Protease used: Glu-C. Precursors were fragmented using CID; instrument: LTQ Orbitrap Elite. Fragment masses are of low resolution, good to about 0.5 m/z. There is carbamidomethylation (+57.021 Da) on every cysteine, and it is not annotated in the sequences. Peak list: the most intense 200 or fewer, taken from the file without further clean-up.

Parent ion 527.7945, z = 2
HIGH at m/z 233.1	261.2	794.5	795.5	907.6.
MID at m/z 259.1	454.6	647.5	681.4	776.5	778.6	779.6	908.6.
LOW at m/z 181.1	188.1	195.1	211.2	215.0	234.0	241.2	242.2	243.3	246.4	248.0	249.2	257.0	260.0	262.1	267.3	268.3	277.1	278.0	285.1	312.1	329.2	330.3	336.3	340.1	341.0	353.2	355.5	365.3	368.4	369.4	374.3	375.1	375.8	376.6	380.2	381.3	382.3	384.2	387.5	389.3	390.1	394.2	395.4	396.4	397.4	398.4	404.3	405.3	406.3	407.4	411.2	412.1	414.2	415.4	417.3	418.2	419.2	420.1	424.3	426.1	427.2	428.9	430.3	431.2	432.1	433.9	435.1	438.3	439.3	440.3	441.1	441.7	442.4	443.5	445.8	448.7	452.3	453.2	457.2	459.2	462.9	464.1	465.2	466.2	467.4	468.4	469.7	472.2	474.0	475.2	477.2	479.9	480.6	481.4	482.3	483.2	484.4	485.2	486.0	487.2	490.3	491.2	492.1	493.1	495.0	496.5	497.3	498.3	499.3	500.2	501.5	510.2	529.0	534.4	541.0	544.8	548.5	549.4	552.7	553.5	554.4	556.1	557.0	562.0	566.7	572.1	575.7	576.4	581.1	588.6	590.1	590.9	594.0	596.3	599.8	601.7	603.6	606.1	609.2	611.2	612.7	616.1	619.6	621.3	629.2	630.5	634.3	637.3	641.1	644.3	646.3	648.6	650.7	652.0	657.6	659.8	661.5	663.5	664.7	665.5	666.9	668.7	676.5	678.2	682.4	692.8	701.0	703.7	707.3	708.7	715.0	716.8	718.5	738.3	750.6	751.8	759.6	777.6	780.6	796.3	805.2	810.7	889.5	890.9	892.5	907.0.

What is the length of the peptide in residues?
8 amino acid residues.

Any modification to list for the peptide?
No.

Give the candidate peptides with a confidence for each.
FILKYIEE
Match confidence: 98%

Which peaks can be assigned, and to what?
{"794.5": "y6", "233.1": "a2", "795.5": "y6 isotope", "261.2": "b2", "907.6": "y7 or b7", "778.6": "b6", "681.4": "y5", "259.1": "y2-H2O", "779.6": "b6 isotope", "776.5": "y6-H2O", "647.5": "b5-H2O", "277.1": "y2", "777.6": "y6-H2O isotope", "374.3": "b3", "665.5": "b5", "682.4": "y5 isotope", "648.6": "b5-H2O isotope"}

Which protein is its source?
ATP synthase subunit K, mitochondrial (atp19, C6Y4A3), residues 59 to 66.

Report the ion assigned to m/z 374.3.
The signal at m/z 374.3 is annotated b3: the first 3 residues (FIL), charge 1+.

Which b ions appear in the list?
b2, b3, b5 and b6.